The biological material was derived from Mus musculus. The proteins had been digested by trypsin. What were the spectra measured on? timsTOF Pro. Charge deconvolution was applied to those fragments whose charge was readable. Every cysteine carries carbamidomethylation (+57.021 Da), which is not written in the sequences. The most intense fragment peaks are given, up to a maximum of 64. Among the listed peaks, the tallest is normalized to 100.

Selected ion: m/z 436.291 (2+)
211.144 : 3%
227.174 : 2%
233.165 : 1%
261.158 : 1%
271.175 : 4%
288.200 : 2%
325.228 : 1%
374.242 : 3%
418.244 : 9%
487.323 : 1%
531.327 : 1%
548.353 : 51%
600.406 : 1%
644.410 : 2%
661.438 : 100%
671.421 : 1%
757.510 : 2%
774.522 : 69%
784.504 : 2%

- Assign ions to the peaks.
  288.200 (y2 +LR), 548.353 (y4 +IF), 661.438 (y5 +I), 774.522 (y6 +L), 211.144 (b2 +PL), 271.175 (y2-NH3), 418.244 (y3-NH3), 531.327 (y4-NH3), 644.410 (y5-NH3), 227.174 (internal LI), 233.165 (internal IF-CO), 261.158 (internal IF), 374.242 (internal IIF), 487.323 (internal LIIF)

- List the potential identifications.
  PLIIFLR (firm, 98%)

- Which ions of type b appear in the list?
  b2.

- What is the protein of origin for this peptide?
  Small ribosomal subunit protein eS4 (Rps4x, P62702), residues 43 to 49 (not unique: other genes encoding it, 2).